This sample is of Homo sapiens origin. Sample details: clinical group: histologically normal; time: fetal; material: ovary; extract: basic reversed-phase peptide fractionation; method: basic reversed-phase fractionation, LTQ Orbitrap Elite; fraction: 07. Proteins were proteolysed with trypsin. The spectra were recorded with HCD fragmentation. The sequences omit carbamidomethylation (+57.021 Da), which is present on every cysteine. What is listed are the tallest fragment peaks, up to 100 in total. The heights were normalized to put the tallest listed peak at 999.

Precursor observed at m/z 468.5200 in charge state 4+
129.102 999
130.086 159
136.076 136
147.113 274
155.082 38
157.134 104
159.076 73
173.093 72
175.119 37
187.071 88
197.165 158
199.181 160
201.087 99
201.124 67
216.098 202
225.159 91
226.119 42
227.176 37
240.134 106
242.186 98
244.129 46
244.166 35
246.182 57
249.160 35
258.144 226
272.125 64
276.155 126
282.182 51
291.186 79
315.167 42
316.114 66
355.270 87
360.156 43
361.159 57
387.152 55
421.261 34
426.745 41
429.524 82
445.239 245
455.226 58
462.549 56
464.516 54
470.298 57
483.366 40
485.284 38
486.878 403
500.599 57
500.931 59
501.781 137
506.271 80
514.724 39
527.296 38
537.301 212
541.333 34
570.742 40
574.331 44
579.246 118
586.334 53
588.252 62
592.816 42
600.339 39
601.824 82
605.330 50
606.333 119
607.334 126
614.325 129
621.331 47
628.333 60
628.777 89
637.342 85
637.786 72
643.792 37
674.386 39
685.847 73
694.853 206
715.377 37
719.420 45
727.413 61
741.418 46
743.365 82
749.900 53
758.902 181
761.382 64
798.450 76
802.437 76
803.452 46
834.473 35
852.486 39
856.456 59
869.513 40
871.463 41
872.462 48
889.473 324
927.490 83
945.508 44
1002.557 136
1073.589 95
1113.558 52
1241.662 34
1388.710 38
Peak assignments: 129.102 (y1-H2O); 889.473 (y7); 147.113 (y1); 445.239 (y7^2); 258.144 (y2-H2O); 537.301 (y9^2); 694.853 (y12^2); 758.902 (y13^2); 130.086 (y1-NH3); 501.781 (y8^2); 1002.557 (y8); 276.155 (y2); 242.186 (b2); 1073.589 (y9); 225.159 (b2-NH3); 355.270 (b3); 637.342 (y11^2); 601.824 (y10^2); 506.271 (y13^3); 291.186 (b5-NH3^2); 802.437 (y6); 798.450 (b14^2); 685.847 (y12-H2O^2); 316.114 (internal DAE); 272.125 (internal AEA); 628.333 (y11-H2O^2); 470.298 (internal LLKD); 387.152 (internal DAEA); 749.900 (y13-H2O^2); 315.167 (internal KDA); 592.816 (y10-H2O^2); 426.745 (b8-NH3^2); 871.463 (y7-H2O); 869.513 (b8); 483.366 (b4); 674.386 (y5); 852.486 (b8-NH3); 527.296 (internal QRLE); 1388.710 (y12); 485.284 (internal LSQR)
Sequence: KLLKDAEALSQRLEEK
Probability correct: 99%
Molecular formula: C81H143N23O27
Mass error: -0.8 ppm
Bonds covered: 12 of 15
From protein: Myosin-10 (MYH10, P35580)
Position in protein: 1396-1411
Neutral mass: 1870.051 Da